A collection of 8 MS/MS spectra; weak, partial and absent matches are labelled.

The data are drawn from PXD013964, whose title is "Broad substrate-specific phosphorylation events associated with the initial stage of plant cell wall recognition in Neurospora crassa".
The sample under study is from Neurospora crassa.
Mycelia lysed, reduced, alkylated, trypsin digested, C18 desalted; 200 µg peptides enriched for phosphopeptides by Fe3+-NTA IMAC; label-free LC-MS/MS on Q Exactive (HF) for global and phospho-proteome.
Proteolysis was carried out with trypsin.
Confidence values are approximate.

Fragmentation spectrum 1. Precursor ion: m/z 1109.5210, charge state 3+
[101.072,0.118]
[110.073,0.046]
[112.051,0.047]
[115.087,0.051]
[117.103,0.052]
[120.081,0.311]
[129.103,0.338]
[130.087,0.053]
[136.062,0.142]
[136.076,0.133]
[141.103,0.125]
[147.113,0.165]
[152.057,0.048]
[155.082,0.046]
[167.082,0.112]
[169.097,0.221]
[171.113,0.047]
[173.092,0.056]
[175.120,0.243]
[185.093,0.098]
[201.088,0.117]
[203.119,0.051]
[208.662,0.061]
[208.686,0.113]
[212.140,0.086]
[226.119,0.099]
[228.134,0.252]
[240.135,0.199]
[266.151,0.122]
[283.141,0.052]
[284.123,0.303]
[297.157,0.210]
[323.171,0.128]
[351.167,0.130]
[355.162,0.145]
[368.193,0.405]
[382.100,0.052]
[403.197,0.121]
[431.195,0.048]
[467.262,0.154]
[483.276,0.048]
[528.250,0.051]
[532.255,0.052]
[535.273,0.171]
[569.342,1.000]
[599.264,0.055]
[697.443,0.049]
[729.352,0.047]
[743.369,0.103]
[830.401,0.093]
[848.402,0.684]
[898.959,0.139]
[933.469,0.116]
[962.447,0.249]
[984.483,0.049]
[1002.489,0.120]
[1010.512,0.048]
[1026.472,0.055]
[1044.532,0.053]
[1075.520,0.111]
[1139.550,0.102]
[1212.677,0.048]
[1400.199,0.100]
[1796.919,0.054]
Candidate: AET[+79.9663]FPPAYSAGVSATPSPSSESNNSLKPPLSR [uncertain]; alternatively AETFPPAYSAGVSAT[+79.9663]PSPSSESNNSLKPPLSR [outside chance]; alternatively AETFPPAYS[+79.9663]AGVSATPSPSSESNNSLKPPLSR [outside chance]; alternatively AETFPPAYSAGVS[+79.9663]ATPSPSSESNNSLKPPLSR [outside chance]
Peak annotations for the leading candidate: 569.34 (y5) | 120.08 (immonium F) | 284.12 (b3-98) | 228.13 (y4-17(2+)) | 175.12 (y1) | 898.96 (y17(2+)) | 136.08 (immonium Y) | 266.15 (int(PPA)) | 201.09 (b2) | 173.09 (a2) | 1796.92 (y17) | 382.10 (b3) | 528.25 (b5-98) | 697.44 (y6) | 1212.68 (y11) | 431.20 (b4-98)

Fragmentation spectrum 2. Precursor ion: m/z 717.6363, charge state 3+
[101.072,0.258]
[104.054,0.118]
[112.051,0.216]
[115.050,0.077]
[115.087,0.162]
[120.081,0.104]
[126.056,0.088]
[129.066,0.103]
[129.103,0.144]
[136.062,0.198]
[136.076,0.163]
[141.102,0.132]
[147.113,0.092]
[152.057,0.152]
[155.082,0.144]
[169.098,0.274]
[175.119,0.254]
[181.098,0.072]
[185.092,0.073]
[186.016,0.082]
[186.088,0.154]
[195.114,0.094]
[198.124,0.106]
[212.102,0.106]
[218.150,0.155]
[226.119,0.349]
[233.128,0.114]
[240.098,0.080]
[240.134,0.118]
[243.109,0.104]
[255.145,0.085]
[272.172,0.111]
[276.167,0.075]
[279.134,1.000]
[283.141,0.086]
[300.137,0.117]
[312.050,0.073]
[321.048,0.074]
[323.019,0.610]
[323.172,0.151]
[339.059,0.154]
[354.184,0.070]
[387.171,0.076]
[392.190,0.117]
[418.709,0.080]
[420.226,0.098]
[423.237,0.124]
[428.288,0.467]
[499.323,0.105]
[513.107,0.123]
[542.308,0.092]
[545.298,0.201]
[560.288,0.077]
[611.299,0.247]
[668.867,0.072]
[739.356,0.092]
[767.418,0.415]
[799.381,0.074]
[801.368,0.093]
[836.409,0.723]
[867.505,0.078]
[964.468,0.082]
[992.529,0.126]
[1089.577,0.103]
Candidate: MS[+79.9663]VSSTSGQGGQQPQGMFTR [outside chance]; alternatively MSVS[+79.9663]STSGQGGQQPQGMFTR [outside chance]; alternatively MSVSSTS[+79.9663]GQGGQQPQGMFTR [outside chance]; alternatively MSVSS[+79.9663]TSGQGGQQPQGMFTR [outside chance]
Peak annotations for the leading candidate: 836.41 (y7) | 101.07 (immonium Q) | 175.12 (y1) | 611.30 (y5) | 423.24 (y3) | 104.05 (immonium M) | 300.14 (b3-98) | 120.08 (immonium F) | 739.36 (y6) | 964.47 (y8) | 418.71 (y7(2+)) | 387.17 (b4-98) | 276.17 (y2)

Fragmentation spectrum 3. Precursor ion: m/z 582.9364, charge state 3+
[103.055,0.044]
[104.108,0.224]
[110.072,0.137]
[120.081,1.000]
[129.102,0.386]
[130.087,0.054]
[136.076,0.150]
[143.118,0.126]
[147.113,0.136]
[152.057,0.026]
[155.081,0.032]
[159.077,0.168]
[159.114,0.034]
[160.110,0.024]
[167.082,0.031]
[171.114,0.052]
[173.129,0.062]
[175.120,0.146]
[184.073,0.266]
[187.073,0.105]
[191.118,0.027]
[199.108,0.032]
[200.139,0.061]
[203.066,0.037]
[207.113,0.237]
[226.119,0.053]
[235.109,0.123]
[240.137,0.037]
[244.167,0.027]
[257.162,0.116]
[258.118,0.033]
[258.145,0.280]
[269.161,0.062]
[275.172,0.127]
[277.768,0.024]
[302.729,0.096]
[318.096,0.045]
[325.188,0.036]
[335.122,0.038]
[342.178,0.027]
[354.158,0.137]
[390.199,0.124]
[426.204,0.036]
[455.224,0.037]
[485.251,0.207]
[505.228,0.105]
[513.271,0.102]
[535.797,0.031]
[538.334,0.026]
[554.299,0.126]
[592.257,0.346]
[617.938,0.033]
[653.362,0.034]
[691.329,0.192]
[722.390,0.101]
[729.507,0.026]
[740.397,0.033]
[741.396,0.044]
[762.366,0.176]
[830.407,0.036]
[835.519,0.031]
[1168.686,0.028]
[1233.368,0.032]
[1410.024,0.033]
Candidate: DAAKS[+79.9663]VVSFAVSDDQK [favoured]; alternatively DAAKSVVS[+79.9663]FAVSDDQK [outside chance]
Peak annotations for the leading candidate: 120.08 (immonium F) | 129.10 (y1-18) | 592.26 (y5) | 258.15 (y2-17) | 207.11 (int(SF-28)) | 691.33 (y6) | 762.37 (y7) | 159.08 (a2) | 147.11 (y1) | 275.17 (y2) | 143.12 (int(AV-28)) | 554.30 (b6-98) | 390.20 (y3) | 235.11 (int(SF)) | 257.16 (y2-18) | 505.23 (y4) | 187.07 (b2) | 200.14 (int(AK)) | 130.09 (y1-17) | 171.11 (int(AV)) | 318.10 (int(SDD)) | 203.07 (int(SD)) | 455.22 (y8(2+)) | 653.36 (b7-98) | 740.40 (b8-98)

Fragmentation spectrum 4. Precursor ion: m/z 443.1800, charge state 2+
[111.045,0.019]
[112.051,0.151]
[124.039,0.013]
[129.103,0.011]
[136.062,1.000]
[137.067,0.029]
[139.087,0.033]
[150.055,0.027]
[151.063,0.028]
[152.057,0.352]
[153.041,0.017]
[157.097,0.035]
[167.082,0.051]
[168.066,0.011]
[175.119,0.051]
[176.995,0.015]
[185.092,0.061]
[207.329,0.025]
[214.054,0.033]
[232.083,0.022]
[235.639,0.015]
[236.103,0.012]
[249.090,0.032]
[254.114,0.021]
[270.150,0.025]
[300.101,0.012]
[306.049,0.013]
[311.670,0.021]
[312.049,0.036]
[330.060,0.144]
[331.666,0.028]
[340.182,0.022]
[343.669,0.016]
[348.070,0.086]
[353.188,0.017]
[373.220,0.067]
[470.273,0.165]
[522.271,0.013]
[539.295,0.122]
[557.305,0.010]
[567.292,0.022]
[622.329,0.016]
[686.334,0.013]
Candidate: TM[+15.9949]S[+79.9663]PPTR [secure]
Calculated mass: 884.3463 Da
Peak annotations: 470.27 (y4) | 539.30 (y5-98) | 373.22 (y3) | 185.09 (b2-64) | 175.12 (y1) | 249.09 (b2) | 270.15 (y5-98(2+)) | 343.67 (y6-98(2+)) | 235.64 (y4(2+)) | 686.33 (y6-98)

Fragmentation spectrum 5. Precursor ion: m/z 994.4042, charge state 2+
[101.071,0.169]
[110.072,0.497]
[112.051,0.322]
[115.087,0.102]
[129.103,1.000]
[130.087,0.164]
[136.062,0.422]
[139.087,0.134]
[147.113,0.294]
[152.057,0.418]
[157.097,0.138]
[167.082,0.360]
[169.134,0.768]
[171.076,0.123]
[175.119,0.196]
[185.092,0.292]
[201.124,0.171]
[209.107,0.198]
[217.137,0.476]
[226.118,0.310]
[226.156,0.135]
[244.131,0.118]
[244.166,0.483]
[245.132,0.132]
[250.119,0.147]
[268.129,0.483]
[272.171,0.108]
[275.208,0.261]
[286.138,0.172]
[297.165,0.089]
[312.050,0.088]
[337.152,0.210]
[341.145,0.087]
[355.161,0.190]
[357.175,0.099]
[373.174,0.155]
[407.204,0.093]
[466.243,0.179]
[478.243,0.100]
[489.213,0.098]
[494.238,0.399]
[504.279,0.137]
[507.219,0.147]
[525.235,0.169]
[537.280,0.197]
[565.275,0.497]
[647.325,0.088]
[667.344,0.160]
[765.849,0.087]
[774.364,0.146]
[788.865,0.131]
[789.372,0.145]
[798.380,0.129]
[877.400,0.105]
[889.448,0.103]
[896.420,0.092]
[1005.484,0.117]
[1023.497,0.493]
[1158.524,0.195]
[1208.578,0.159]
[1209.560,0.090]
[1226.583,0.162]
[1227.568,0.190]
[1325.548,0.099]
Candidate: LMPS[+79.9663]TSST[+79.9663]PQMYNDKK [outside chance]; alternatively LMPSTSS[+79.9663]T[+79.9663]PQMYNDKK [outside chance]; alternatively LMPSTS[+79.9663]ST[+79.9663]PQMYNDKK [outside chance]; alternatively LMPST[+79.9663]SST[+79.9663]PQMYNDKK [outside chance]
Peak annotations for the leading candidate: 129.10 (y1-18) | 1023.50 (y8) | 217.14 (a2) | 147.11 (y1) | 275.21 (y2) | 101.07 (immonium Q) | 130.09 (y1-17) | 667.34 (y5) | 504.28 (y4) | 245.13 (b2) | 798.38 (y6) | 1005.48 (y8-18)

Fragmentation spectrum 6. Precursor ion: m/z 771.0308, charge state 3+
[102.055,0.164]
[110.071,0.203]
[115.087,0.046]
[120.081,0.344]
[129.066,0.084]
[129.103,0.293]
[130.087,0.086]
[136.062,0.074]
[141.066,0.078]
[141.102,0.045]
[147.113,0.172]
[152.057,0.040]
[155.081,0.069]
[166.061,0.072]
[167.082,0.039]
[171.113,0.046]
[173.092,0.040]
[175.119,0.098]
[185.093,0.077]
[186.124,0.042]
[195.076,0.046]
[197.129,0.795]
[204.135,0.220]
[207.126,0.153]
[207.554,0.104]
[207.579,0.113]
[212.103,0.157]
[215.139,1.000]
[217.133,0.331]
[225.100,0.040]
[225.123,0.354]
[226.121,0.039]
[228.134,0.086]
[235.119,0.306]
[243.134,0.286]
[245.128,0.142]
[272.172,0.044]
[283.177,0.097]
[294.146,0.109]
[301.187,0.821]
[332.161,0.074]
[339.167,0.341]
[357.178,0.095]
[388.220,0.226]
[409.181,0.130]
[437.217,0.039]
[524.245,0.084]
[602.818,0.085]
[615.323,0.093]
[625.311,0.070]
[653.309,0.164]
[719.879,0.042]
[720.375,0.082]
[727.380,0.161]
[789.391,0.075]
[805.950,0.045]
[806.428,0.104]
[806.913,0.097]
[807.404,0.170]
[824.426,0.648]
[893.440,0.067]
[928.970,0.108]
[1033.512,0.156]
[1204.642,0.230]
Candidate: ELNPFSSPHPTLS[+79.9663]PPNQSPGK [probable]; alternatively ELNPFSSPHPT[+79.9663]LSPPNQSPGK [outside chance]
Calculated mass: 2310.0682 Da
Peak annotations for the leading candidate: 215.14 (a2) | 301.19 (y3) | 824.43 (y8) | 225.12 (b2-18) | 120.08 (immonium F) | 339.17 (b3-18) | 217.13 (int(PF-28)) | 235.12 (int(PH)) | 129.10 (y1-18) | 243.13 (b2) | 1204.64 (y12-98) | 388.22 (y4) | 204.14 (y2) | 110.07 (immonium H) | 147.11 (y1) | 807.40 (y8-17) | 102.06 (a1) | 653.31 (int(PFSSPH)) | 727.38 (y7) | 212.10 (int(NP)) | 207.13 (int(PH-28)) | 245.13 (int(PF)) | 409.18 (int(SSPH)) | 928.97 (y18-98(2+)) | 806.91 (y16-98(2+)) | 283.18 (y3-18) | 357.18 (b3) | 228.13 (int(LN)) | 130.09 (y1-17) | 602.82 (y12-98(2+)) | 524.25 (int(PPNQS)) | 185.09 (int(SP)) | 332.16 (int(PFS)) | 155.08 (int(PG)) | 893.44 (y9-98) | 186.12 (y2-18) | 719.88 (y14-98(2+)) | 167.08 (int(SP-18)) | 437.22 (int(PPNQ))

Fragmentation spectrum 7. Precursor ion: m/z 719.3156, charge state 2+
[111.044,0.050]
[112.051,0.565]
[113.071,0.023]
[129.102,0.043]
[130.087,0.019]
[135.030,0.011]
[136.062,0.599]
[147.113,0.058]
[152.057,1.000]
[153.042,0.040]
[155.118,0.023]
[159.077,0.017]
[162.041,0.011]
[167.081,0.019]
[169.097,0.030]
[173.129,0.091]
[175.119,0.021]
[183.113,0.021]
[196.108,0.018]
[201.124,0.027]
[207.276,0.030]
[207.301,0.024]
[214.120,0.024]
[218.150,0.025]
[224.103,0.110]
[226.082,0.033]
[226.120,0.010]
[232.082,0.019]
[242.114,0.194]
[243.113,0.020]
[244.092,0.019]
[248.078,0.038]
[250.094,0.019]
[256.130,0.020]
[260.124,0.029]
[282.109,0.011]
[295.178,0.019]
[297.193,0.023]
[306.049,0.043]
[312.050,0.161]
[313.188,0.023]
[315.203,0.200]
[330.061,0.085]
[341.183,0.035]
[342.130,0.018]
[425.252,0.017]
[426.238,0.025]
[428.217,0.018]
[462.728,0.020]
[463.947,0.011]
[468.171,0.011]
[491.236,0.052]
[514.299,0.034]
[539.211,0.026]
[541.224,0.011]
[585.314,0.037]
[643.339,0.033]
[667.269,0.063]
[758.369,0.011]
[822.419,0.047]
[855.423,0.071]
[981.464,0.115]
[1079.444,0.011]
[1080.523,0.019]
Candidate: ASTVGS[+79.9663]PDEAQPAK [secure]
Calculated mass: 1436.6185 Da
Peak annotations: 315.20 (y3) | 242.11 (b3-18) | 981.46 (y10-98) | 855.42 (y8) | 147.11 (y1) | 491.24 (y10-98(2+)) | 129.10 (y1-18) | 341.18 (b4-18) | 514.30 (y5) | 643.34 (y6) | 260.12 (b3) | 201.12 (y2-17) | 218.15 (y2) | 426.24 (y4-17) | 297.19 (y3-18) | 462.73 (y9-98(2+)) | 130.09 (y1-17) | 428.22 (y8(2+)) | 342.13 (int(PDE)) | 159.08 (b2) | 425.25 (y4-18) | 758.37 (y7) | 541.22 (int(PDEAQ)) | 1079.44 (y10)

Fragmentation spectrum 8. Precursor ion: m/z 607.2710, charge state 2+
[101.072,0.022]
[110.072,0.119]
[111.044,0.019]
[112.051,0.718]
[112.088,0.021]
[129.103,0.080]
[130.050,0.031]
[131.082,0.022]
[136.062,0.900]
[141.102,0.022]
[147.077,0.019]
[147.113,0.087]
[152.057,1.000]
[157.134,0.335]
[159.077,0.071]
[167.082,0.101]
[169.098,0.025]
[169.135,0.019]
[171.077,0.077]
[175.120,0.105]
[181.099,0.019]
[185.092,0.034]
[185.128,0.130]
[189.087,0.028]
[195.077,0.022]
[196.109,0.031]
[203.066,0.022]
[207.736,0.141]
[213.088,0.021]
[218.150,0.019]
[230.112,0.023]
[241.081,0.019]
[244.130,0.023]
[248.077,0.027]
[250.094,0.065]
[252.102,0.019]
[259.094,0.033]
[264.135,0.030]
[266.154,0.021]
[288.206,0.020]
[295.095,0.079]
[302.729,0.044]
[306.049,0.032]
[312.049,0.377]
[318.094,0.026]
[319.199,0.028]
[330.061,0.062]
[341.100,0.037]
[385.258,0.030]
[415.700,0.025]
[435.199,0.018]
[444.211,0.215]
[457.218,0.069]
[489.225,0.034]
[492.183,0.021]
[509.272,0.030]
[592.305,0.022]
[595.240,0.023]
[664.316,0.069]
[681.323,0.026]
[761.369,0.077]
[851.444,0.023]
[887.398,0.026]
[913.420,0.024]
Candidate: AITS[+79.9663]PSEETAK [probable]
Calculated mass: 1212.5275 Da
Peak annotations: 157.13 (a2) | 185.13 (b2) | 147.11 (y1) | 129.10 (y1-18) | 761.37 (y7) | 664.32 (y6) | 319.20 (y3) | 415.70 (y8-98(2+)) | 218.15 (y2)